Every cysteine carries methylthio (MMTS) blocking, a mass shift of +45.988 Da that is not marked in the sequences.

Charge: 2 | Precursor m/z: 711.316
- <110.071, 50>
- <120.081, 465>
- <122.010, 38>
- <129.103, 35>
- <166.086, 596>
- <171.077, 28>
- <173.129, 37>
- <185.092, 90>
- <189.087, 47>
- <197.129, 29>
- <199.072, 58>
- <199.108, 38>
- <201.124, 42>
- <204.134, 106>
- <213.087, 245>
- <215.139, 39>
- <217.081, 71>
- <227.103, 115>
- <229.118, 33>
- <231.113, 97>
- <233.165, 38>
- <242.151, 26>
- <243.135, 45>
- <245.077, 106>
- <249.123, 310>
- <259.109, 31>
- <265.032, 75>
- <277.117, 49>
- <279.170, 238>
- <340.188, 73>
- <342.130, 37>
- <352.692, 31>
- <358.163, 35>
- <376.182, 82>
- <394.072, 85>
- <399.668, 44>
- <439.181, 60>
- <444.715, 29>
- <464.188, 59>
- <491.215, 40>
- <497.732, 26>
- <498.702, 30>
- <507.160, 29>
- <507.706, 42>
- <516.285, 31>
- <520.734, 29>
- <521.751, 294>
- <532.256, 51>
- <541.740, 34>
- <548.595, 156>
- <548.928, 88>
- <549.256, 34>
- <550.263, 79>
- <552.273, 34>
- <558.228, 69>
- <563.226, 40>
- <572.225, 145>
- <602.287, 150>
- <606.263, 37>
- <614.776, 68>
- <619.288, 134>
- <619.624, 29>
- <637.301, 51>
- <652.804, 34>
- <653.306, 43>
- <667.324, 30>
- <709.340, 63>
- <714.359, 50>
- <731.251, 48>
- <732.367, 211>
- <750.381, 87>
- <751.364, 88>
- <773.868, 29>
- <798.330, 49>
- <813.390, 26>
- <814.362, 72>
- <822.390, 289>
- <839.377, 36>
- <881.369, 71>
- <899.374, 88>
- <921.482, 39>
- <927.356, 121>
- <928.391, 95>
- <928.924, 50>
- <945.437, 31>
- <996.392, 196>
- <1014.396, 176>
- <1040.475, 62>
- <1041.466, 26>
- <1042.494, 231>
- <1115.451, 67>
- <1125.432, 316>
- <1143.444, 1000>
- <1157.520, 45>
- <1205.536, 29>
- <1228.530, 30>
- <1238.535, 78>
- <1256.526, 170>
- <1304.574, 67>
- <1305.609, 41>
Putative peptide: ESPVHSICDELF (0.90)
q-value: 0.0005; Protein's organism: Rattus norvegicus; Observed mass: 1420.617 Da
Marked peaks: 166.086 = y1; 279.170 = y2; 1205.536 = y10; 217.081 = b2; 550.263 = b5; 637.301 = b6; 750.381 = b7; 899.374 = b8; 1014.396 = b9; 507.706 = b9++; 1143.444 = b10; 572.225 = b10++; 1256.526 = b11; 199.072 = b2-H2O; 532.256 = b5-H2O; 619.288 = b6-H2O; 732.367 = b7-H2O; 881.369 = b8-H2O; 996.392 = b9-H2O; 498.702 = b9-H2O++; 1125.432 = b10-H2O; 563.226 = b10-H2O++; 189.087 = a2; 1115.451 = a10; 1228.530 = a11; 173.129 = internal-SI-CO; 185.092 = internal-SP; 197.129 = internal-PV; 201.124 = internal-SI; 215.139 = internal-EL-CO; 243.135 = internal-EL; 245.077 = internal-DE; 265.032 = internal-CD; 358.163 = internal-DEL; 394.072 = internal-CDE; 507.160 = internal-ICDE; 110.071 = immonium H; 120.081 = immonium F

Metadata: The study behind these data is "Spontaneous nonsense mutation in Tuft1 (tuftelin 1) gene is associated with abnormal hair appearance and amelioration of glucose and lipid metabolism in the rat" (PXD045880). Organism of origin: Rattus norvegicus. Conditions of this sample: strain: BXH6 recombinant inbred; material: liver; genotype: wild type. Proteolytic enzyme: trypsin. Data were collected with HCD fragmentation on Orbitrap Exploris 480.